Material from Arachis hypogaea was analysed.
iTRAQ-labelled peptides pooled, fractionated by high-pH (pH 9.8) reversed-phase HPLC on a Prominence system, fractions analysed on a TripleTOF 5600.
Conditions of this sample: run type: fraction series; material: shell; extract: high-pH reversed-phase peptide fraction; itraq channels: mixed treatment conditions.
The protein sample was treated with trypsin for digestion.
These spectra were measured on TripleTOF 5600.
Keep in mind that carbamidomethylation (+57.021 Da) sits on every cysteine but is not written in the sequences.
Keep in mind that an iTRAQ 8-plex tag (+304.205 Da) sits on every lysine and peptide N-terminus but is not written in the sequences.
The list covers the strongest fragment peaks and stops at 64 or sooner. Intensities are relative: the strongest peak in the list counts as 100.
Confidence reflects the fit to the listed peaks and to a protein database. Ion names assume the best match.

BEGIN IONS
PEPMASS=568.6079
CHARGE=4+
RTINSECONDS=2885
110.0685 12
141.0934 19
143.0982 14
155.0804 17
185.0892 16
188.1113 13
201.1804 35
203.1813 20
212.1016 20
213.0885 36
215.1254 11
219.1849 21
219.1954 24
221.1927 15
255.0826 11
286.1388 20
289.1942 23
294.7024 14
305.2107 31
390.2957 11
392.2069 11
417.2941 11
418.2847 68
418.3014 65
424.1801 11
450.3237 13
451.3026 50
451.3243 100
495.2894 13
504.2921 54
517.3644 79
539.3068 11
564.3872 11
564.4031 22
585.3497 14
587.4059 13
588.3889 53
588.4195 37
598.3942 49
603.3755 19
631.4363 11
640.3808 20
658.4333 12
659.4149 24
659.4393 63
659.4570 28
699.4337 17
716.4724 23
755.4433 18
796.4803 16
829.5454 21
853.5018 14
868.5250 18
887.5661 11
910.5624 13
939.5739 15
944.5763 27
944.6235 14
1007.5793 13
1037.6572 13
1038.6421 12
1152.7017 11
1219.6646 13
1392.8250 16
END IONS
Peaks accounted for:
* 451.32 = y1
* 564.40 = y2
* 418.30 = b1
* 603.38 = b3
* 716.47 = b4
* 829.55 = b5
* 1037.66 = b7
* 640.38 = b9^2+
* 1392.83 = b10
* 699.43 = b4-NH3
* 390.30 = a1
* 110.07 = imm H
Ranked matches:
#1 LANILHANQLTTLLK, 0.99
Modifications: only the fixed ones | Elemental formula: C89[13C]14H179N27[15N]2O27 | Error: +3.9 ppm | Intensity explained: 22% | Backbone bonds with an ion: 9 of 14 | Protein: Short-chain dehydrogenase TIC 32 (Ahy_A09g042502, A0A445BG39) | Protein's organism: Arachis hypogaea | Measured neutral mass: 2270.402 Da | Order taken from the database: A2-N3, H6-A7, N8-Q9, T11-L13